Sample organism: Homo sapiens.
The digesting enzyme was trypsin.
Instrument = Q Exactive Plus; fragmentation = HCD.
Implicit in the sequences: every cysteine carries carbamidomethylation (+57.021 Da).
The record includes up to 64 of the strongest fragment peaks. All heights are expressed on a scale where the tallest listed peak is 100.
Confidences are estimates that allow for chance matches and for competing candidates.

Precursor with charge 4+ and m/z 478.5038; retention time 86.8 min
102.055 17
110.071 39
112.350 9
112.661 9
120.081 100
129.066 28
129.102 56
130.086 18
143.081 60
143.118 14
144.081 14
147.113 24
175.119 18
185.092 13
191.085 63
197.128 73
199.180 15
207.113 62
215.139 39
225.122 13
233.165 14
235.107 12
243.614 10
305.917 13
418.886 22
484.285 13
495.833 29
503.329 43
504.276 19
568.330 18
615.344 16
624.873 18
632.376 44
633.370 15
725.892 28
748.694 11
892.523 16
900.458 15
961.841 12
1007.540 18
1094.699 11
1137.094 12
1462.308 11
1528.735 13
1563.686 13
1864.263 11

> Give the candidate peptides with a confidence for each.
EISMSDLKDFLESIRK (confidence 99%)

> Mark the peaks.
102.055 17 a1
110.071 39 ?
112.350 9 ?
112.661 9 ?
120.081 100 imm. F
129.066 28 ?
129.102 56 y1-H2O
130.086 18 y1-NH3
143.081 60 ?
143.118 14 ?
144.081 14 ?
147.113 24 y1
175.119 18 ?
185.092 13 ?
191.085 63 ?
197.128 73 ?
199.180 15 ?
207.113 62 ?
215.139 39 a2
225.122 13 b2-H2O
233.165 14 ?
235.107 12 ?
243.614 10 ?
305.917 13 ?
418.886 22 ?
484.285 13 ?
495.833 29 ?
503.329 43 y4
504.276 19 y8++
568.330 18 y9++
615.344 16 y5-NH3
624.873 18 y10++
632.376 44 y5
633.370 15 ?
725.892 28 y12++
748.694 11 ?
892.523 16 y7
900.458 15 ?
961.841 12 ?
1007.540 18 y8
1094.699 11 ?
1137.094 12 ?
1462.308 11 ?
1528.735 13 ?
1563.686 13 ?
1864.263 11 ?

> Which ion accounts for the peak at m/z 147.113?
The annotation at m/z 147.113 is y1, which stands for the last residue (K), charge 1+.

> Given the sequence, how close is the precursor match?
The m/z calculates to 478.5028, so the error is +2.2 ppm.

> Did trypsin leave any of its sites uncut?
Total missed: 2 (after K8 and R15).

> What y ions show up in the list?
y1, y4, y5, y7, y8, y9, y10 and y12.